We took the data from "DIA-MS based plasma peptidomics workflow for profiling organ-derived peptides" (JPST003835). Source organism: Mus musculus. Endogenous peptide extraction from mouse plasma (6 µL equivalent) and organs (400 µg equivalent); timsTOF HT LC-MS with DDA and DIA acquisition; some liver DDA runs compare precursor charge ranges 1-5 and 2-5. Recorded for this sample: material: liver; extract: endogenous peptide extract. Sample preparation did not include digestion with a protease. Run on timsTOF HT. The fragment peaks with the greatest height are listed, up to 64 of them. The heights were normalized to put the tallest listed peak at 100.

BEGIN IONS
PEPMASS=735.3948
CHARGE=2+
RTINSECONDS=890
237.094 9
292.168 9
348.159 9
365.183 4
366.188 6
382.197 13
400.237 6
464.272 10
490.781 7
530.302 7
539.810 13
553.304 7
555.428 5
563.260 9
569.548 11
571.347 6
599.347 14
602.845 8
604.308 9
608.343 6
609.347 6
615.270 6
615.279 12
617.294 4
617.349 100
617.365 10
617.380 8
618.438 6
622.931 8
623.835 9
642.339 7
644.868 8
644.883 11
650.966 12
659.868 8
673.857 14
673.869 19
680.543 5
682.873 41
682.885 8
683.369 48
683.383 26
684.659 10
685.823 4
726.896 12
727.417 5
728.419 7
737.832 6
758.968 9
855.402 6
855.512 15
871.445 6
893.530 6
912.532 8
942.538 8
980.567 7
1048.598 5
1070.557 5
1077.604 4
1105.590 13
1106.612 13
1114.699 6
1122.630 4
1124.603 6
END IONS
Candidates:
1) [+42.0106]-SIRVTQKSYKMS	99%
Modifications: acetylation on the N-terminus | Chemical formula: C63H108N18O20S | Calculated monoisotopic mass: 1468.7708 Da | Precursor error: +2.9 ppm | Bonds covered: 7 of 11 | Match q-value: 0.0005 | Protein: Keratin, type II cytoskeletal 8 (Krt8, P11679) | Location: 2-13 | Species: Mus musculus | Measured neutral mass: 1468.775 Da | Residues the ladder does not order: S1-T5
Fragment ions: 237.094 (y2), 365.183 (y3), 615.279 (y5), 871.445 (y7), 599.347 (b5), 727.417 (b6), 855.512 (b7), 942.538 (b8), 1105.590 (b9), 553.304 (b9^2), 617.349 (b10^2), 682.873 (b11^2), 348.159 (y3-17), 608.343 (b10-18^2), 673.869 (b11-18^2), 1077.604 (a9), 683.369 (b11^2 13C)